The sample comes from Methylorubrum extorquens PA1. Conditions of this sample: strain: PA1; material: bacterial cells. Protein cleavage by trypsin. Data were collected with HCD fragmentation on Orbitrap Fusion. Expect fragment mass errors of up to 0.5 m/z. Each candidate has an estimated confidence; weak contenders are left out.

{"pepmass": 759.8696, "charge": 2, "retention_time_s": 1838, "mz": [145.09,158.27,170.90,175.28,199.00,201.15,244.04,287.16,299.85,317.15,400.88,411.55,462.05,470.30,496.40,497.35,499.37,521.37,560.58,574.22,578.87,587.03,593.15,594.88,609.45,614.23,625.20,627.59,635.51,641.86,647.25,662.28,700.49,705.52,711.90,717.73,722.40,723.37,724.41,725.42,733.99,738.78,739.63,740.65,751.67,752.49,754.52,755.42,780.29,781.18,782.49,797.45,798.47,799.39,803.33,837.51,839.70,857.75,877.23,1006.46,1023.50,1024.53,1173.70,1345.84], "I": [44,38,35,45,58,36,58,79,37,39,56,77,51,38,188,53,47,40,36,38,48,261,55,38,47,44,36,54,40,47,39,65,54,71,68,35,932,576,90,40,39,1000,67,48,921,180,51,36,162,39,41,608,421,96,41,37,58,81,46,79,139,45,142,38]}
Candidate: [+43.0058]-TGQPVRDPEYGTR
Estimated probability: 55%
Observed mass: 1517.725 Da
Identified fragments: 145.09 is b1; 158.27 is y1-NH3; 175.28 is y1; 496.40 is y4; 625.20 is y5; 722.40 is y6; 780.29 is b7-NH3; 781.18 is b7-NH3 M+1; 797.45 is b7; 837.51 is y7; 1006.46 is b9-NH3; 1023.50 is b9; 1024.53 is b9 M+1